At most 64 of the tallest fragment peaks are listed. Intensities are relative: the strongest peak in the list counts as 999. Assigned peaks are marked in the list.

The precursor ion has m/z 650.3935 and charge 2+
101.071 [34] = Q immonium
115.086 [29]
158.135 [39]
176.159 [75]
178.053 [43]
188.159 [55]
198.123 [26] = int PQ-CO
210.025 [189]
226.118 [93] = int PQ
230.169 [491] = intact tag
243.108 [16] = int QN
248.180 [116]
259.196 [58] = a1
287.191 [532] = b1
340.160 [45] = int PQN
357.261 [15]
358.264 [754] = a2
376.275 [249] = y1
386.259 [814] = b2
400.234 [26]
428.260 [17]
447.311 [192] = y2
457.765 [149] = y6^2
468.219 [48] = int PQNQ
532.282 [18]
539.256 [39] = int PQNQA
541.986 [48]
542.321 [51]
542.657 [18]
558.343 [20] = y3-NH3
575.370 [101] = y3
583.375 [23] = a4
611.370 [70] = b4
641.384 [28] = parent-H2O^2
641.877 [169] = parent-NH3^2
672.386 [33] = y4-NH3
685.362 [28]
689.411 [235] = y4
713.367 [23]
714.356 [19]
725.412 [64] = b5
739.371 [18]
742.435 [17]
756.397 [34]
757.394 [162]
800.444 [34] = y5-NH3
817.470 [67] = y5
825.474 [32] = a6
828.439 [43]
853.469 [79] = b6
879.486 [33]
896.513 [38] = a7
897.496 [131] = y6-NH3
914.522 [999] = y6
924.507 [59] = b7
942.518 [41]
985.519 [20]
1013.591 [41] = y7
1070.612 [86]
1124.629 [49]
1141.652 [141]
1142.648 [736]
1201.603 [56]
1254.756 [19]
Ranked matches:
1. [+229.1629]-GVPQNQAK[+229.1629] | confident
PTMs: a TMT 6/10/11-plex tag on the N-terminus and a TMT 6/10/11-plex tag on K8 | Molecular formula: C51[13C]8H100N14[15N]2O16 | Precursor mass error: +0.9 ppm | Intensity explained: 72% | Cleavages seen: 7 of 7 | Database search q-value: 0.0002 | Protein: Ornithine aminotransferase (NEMVEDRAFT_v1g159041, A7RIC3) | Location: 153-160 | Organism: Nematostella vectensis | Precursor neutral mass: 1298.772 Da | Order not shown by the fragments: none

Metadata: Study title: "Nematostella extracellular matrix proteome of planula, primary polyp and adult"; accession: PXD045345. Species sampled: Nematostella vectensis. The protease used was trypsin. Instrument: Q Exactive.